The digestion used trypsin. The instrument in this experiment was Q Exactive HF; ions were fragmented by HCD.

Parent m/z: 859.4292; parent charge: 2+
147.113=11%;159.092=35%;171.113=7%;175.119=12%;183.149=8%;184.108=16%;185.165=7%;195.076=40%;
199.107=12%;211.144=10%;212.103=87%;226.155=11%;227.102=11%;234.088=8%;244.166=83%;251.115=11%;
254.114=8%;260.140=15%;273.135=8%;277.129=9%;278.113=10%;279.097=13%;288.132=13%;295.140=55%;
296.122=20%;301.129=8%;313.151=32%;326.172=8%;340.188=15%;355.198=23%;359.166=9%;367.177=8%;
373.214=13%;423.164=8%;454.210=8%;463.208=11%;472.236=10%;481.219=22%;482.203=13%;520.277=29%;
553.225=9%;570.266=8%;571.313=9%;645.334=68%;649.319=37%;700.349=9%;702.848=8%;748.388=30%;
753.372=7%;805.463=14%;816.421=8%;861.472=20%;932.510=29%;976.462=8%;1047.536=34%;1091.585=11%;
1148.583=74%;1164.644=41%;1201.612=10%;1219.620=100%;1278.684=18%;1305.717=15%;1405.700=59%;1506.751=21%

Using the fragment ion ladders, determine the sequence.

The precursor appears at m/z 859.4292 with charge 2+; its neutral mass is 1716.844 Da.

Start at 19.018 (water plus a proton) and follow the y series from the C-terminus:
y1 147.113: +128.095 = K
y2 244.166: +97.053 = P
y4 520.277: +276.111 = a gap (could be E + F, in either order)
y5 649.319: +129.042 = E
y6 748.388: +99.069 = V
y7 861.472: +113.084 = L/I
y8 932.510: +71.038 = A
y9 1047.536: +115.026 = D
y10 1148.583: +101.047 = T
y11 1219.620: +71.037 = A
y12 1405.700: +186.080 = W
y13 1506.751: +101.051 = T
Difference between MH+ and the last y ion: 211.10 = a gap (could be N + P, in either order)

b-ion ladder, read starting at the N-terminus, from a single proton (1.007):
b2 212.103: +211.096 = a gap (could be N + P, in either order)
b3 313.151: +101.048 = T
b5 570.266: +257.115 = a gap (could be A + W, or E + Q, in either order)

These singly charged ions give only part of the sequence: [211.096 Da]TWATDALVE[276.111 Da]PK. Leu and Ile weigh the same, so both are written L.

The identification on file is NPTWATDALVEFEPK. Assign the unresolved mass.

NP accounts for the 211.096 gap (calc. 211.096).
FE accounts for the 276.111 gap (calc. 276.111).
Its calculated mass is 1716.836 Da, and the precursor gives 1716.844.

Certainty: 99%
Annotated peaks: 147.113 y1 | 244.166 y2 | 520.277 y4 | 649.319 y5 | 748.388 y6 | 861.472 y7 | 932.510 y8 | 1047.536 y9 | 1148.583 y10 | 1219.620 y11 | 1405.700 y12 | 1506.751 y13 | 212.103 b2 | 313.151 b3 | 570.266 b5 | 226.155 y2-H2O | 355.198 y3-H2O | 1201.612 y11-H2O | 195.076 b2-NH3 | 295.140 b3-H2O | 296.122 b3-NH3 | 481.219 b4-H2O | 482.203 b4-NH3 | 184.108 a2 | 171.113 PT-CO internal | 199.107 PT internal | 227.102 EP internal | 260.140 TW-CO internal | 288.132 TW internal | 159.092 immonium W